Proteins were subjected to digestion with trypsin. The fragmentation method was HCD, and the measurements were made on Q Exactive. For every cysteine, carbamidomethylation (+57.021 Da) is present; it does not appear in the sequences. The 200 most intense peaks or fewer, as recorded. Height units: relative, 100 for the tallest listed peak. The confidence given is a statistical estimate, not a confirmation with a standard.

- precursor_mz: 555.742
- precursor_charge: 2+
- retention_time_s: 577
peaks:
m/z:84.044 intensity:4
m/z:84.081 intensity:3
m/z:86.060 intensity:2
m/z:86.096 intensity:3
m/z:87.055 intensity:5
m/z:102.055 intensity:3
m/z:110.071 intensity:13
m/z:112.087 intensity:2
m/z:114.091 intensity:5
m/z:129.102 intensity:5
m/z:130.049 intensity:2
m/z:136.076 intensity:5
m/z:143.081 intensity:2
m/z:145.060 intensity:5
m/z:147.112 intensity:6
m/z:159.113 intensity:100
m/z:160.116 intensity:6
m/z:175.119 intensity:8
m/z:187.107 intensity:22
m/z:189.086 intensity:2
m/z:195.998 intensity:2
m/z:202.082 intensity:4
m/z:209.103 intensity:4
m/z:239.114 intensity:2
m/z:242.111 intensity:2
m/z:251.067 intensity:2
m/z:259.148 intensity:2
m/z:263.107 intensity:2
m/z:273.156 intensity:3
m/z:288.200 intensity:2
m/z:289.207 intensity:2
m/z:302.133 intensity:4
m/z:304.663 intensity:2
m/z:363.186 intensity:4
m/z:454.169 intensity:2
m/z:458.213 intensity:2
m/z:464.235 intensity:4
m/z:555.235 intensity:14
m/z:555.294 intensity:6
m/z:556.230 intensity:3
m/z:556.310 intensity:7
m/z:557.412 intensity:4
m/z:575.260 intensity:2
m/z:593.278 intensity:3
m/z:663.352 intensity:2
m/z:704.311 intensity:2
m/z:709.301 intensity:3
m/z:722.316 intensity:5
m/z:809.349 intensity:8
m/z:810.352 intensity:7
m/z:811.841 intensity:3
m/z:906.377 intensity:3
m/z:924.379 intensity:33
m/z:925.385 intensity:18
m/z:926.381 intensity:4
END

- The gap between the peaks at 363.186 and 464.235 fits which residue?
  The two peaks differ by 101.049; this matches threonine (T), residue mass 101.048.

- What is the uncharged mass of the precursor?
  That works out to 1109.469 Da: (m/z − 1.00728) × 2.

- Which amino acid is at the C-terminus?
  Lysine, K.

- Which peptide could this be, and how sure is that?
  SVDSEETSEK
Estimated probability: 99%

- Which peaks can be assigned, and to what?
  immonium E-H2O = 84.044 | immonium K-NH3 = 84.081 | immonium E = 102.055 | y1-H2O = 129.102 | y1 = 147.112 | a2 = 159.113 | a2 M+1 = 160.116 | b2 = 187.107 | int(TS) = 189.086 | b3 = 302.133 | y3 = 363.186 | y4 = 464.235 | y5-H2O = 575.260 | y5 = 593.278 | y6-H2O = 704.311 | y6 = 722.316 | y7 = 809.349 | y7 M+1 = 810.352 | y8-H2O = 906.377 | y8 = 924.379 | y8 M+1 = 925.385 | y8 M+2 = 926.381

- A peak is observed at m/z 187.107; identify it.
  m/z: 187.107 | Ion: b2 | Description: the first 2 residues (SV), charge 1+

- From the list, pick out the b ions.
  b2 and b3.